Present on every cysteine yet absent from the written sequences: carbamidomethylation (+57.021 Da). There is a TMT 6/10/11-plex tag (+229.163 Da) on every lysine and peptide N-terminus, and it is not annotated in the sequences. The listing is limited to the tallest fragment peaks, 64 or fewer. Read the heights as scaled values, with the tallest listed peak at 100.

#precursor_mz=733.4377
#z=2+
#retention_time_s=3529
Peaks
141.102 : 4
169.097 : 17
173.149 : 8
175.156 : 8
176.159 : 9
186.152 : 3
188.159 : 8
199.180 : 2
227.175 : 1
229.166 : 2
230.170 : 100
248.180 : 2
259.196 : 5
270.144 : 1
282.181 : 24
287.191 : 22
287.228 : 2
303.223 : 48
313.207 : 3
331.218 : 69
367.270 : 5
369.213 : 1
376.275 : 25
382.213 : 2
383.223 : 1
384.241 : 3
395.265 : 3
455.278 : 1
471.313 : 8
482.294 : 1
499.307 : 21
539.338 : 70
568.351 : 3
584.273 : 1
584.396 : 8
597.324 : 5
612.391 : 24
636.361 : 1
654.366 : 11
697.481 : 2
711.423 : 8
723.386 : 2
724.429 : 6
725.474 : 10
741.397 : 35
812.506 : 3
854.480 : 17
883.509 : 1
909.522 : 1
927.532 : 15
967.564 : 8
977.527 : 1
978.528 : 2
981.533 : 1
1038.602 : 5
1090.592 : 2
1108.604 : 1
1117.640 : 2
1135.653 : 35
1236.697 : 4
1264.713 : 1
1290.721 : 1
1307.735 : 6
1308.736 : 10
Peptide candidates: {"TPALISDYK": "99%"}
Formula: C62[13C]8H114N12[15N]2O19
Monoisotopic mass: 1464.8594 Da
Precursor mass error: +1.0 ppm
Intensity explained: 82%
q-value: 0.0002
Measured neutral mass: 1464.861 Da
Order taken from the database: none
Peak annotations: 141.102: int PA-CO, 169.097: int PA, 199.180: int LI-CO, 227.175: int LI, 230.170: whole tag, 282.181: int PAL, 303.223: a1+, 331.218: b1+, 376.275: y1+, 395.265: int PALI, 471.313: a3+, 482.294: int PALIS, 499.307: b3+, 539.338: y2+, 584.396: a4+, 597.324: int PALISD, 612.391: b4+, 636.361: y3-H2O+, 654.366: y3+, 697.481: a5+, 723.386: y4-H2O+, 724.429: prec-H2O++, 725.474: b5+, 741.397: y4+, 812.506: b6+, 854.480: y5+, 909.522: b7-H2O+, 927.532: b7+, 967.564: y6+, 1038.602: y7+, 1090.592: b8+, 1117.640: y8-H2O+, 1135.653: y8+

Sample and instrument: The study covers Homo sapiens and Mus musculus. Sample details: method: TMT isobaric labelling, high pH reversed-phase fractionation, nanoLC-MS/MS DDA; fraction: fraction 3. Protease used: trypsin. Dissociation method: HCD.